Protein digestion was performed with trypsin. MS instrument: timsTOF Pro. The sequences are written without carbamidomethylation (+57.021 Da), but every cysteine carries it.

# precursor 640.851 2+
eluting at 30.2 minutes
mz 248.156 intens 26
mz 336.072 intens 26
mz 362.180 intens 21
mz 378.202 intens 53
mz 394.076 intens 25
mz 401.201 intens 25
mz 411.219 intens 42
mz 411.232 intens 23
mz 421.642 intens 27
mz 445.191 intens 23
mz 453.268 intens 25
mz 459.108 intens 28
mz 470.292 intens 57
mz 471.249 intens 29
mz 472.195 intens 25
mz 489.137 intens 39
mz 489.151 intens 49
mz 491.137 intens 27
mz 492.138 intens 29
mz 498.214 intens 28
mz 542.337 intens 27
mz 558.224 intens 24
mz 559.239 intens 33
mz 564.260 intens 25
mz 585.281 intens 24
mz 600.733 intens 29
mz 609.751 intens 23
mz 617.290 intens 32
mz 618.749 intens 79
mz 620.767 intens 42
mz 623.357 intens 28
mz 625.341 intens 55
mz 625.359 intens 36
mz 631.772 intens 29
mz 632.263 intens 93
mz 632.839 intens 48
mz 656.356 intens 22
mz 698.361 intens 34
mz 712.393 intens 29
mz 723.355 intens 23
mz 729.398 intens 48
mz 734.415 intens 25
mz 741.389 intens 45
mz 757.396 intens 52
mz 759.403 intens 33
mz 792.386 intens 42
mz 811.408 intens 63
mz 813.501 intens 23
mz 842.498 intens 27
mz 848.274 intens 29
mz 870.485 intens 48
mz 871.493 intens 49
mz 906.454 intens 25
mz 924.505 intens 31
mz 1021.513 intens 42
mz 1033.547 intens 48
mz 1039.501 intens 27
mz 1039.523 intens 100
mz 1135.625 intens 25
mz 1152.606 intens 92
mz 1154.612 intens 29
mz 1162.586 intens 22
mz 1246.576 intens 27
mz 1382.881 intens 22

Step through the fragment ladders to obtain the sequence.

For precursor m/z 640.851 and charge 2+: neutral mass 1279.687 Da.

Here is the y series, read from the C-terminus and starting from water plus a proton (19.018):
y2 248.156: +229.138 = a gap that fits K + T (order open)
y3 411.219: +163.063 = Y
y5 625.359: +214.140 = a gap that fits L/I + T (order open)
y7 811.408: +186.049 = a gap that fits A + D, or E + G (order open)
y8 924.505: +113.097 = L/I
y9 1039.523: +115.018 = D
y10 1152.606: +113.083 = L/I
Going from the last y ion to the whole peptide (MH+): 128.09 = K

Reading from the N-terminal end, the b series starts at a proton (1.007):
b? 470.292: +469.285 = unidentified residues
b? 656.356: +186.064 = a gap that fits W, or A + D, or E + G (order open)
b? 757.396: +101.040 = T
b? 870.485: +113.089 = L/I
b? 1033.547: +163.062 = Y
Final b -> MH+ less water: 229.14 = a gap that fits K + T (order open)

Reading, N- to C-terminus: KLDL[186.064 Da]TLY[229.138 Da] (unresolved stretches are given as masses). Read L as L or I.

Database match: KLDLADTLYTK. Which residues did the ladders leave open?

186.064 Da is AD, whose residues add up to 186.064.
229.138 Da is TK, whose residues add up to 229.143.
Its calculated mass is 1279.702 Da, and the precursor gives 1279.687.

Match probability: 99%
What each peak is:
- y2+, 248.156
- y3+, 411.219
- y5+, 625.359
- y7+, 811.408
- y8+, 924.505
- y9+, 1039.523
- y10+, 1152.606
- b4+, 470.292
- b6+, 656.356
- b7+, 757.396
- b8+, 870.485
- b9+, 1033.547
- y6-NH3+, 723.355
- y6-NH3++, 362.180
- y9-H2O+, 1021.513
- b4-NH3+, 453.268
- internal LADT, 401.201
- b8+ M+1, 871.493